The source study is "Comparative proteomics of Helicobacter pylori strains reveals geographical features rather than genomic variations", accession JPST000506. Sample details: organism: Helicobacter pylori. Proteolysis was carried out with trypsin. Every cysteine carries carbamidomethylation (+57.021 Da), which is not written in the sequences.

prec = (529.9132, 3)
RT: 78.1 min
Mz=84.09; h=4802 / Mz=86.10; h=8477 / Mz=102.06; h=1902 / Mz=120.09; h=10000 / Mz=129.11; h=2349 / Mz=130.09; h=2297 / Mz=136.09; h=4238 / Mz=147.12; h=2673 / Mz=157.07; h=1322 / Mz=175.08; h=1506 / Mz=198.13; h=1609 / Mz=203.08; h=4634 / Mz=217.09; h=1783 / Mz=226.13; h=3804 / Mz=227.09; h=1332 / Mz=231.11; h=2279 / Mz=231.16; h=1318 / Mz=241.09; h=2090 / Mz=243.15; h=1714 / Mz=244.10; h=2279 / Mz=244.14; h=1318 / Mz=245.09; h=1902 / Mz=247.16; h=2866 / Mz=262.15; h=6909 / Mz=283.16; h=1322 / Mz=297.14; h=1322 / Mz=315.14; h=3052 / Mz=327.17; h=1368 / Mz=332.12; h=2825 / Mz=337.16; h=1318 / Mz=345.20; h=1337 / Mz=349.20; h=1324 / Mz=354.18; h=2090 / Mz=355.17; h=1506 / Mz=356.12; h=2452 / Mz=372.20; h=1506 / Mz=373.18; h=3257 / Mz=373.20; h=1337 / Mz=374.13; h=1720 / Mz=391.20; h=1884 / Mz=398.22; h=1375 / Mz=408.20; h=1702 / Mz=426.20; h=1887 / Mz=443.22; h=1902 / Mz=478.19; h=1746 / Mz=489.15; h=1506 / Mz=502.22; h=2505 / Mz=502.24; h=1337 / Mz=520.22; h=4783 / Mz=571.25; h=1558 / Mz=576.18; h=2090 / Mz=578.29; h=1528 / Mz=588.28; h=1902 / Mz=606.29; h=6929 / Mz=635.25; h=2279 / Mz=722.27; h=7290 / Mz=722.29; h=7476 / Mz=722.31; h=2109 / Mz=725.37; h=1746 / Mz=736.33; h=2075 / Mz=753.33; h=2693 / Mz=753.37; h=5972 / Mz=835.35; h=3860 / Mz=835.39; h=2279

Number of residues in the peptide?
13 residues long.

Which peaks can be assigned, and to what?
520.22 y4, 635.25 y5, 722.29 y6, 835.35 y7, 443.22 b4, 606.29 b5, 373.18 y3-H2O, 502.22 y4-H2O, 354.18 b3-H2O, 426.20 b4-NH3, 588.28 b5-H2O, 736.33 b6-NH3, 578.29 a5

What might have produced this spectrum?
{"KNEAYFISDEEDK": "confident, 99%"}

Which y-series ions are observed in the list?
y4, y5, y6 and y7.

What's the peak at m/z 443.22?
The peak at m/z 443.22 belongs to b4, i.e. the first 4 residues (KNEA), charge 1+.

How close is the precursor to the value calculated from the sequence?
m/z (calc) = 529.9106; error = +4.9 ppm.